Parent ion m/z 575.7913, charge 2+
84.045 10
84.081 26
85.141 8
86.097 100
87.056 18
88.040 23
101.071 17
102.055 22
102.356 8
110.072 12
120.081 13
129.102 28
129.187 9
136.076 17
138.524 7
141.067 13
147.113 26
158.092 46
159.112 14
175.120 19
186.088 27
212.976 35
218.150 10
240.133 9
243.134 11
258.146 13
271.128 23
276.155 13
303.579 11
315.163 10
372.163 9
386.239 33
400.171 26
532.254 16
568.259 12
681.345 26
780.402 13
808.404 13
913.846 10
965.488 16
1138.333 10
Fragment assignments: 84.05 E-H2O immonium; 84.08 K-NH3 immonium; 86.10 L/I immonium; 87.06 a1+; 102.06 E immonium; 129.10 y1-H2O+; 136.08 Y immonium; 147.11 y1+; 158.09 a2+; 186.09 b2+; 243.13 internal-IE; 258.15 y2-H2O+; 276.16 y2+; 568.26 y4+; 681.35 y5+; 780.40 y6+; 965.49 y8+
Peptide: NANAVIEYEK, 99%
Formula: C50H79N13O18
Monoisotopic mass: 1149.5666 Da
Explained intensity: 54%
Bond coverage: 6 of 9

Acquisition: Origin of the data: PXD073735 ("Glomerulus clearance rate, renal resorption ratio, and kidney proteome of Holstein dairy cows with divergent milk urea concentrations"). Species of origin: Bos taurus. The sample: strain: German Holstein; material: kidney cortex and medulla; medium: total mixed ration, 15% crude protein. The proteins underwent trypsin digestion. The instrument was Q Exactive HF.